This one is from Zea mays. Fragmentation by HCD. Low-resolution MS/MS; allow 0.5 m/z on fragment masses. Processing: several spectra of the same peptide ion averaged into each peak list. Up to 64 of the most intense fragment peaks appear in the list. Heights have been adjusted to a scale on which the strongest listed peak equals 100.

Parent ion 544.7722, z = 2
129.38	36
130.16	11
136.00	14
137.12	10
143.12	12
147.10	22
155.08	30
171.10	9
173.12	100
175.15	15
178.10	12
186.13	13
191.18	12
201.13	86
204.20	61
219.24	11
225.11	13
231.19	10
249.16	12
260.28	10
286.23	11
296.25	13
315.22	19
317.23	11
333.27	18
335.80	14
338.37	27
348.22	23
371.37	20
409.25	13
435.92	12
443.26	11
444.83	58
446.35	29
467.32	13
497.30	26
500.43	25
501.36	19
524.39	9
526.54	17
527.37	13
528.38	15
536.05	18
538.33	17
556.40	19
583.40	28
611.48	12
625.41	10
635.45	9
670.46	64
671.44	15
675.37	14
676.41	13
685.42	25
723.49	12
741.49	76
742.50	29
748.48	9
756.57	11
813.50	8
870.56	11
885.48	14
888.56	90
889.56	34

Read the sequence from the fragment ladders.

The uncharged mass of the precursor at m/z 544.7722 (2+) is 1087.530 Da.

y ladder as read from the C-terminus, with water plus a proton (19.018) as the base:
y1 147.10: +128.08 = K/Q
y2 204.20: +57.10 = G
y3 333.27: +129.07 = E
y4 446.35: +113.08 = L/I
y5 583.40: +137.05 = H
y6 670.46: +87.06 = S
y7 741.49: +71.03 = A
y8 888.56: +147.07 = F
Gap from the last y ion to MH+: 199.98 = a gap (could be A + E, or C + P, or L/I + S, or T + V, in either order)

b series | from N-terminus | start H+ (1.007):
b2 201.13: +200.12 = a gap (could be A + E, or C + P, or L/I + S, or T + V, in either order)
b3 348.22: +147.09 = F
b ion 885.48: +537.26 = residues left unassigned
From the final b ion to the whole peptide (MH+ minus water): 185.05 = a gap (could be A + N, or G + K/Q, in either order)

Putting the steps together: [200.12]FASHLEG(K/Q). This is not a full sequence. Read L as L or I.

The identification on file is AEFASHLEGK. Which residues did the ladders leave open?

- AE: calculated 200.080, observed 200.12
Its calculated mass is 1087.530 Da, and the precursor gives 1087.530.

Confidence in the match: 99%
Annotated peaks: 147.10 y1; 204.20 y2; 333.27 y3; 446.35 y4; 583.40 y5; 670.46 y6; 335.80 y6²⁺; 741.49 y7; 371.37 y7²⁺; 888.56 y8; 444.83 y8²⁺; 201.13 b2; 348.22 b3; 885.48 b8; 315.22 y3-H2O; 723.49 y7-H2O; 870.56 y8-H2O; 625.41 b6-H2O; 173.12 a2; 536.05 p-H2O²⁺; 671.44 y6 13C; 742.50 y7 13C; 889.56 y8 13C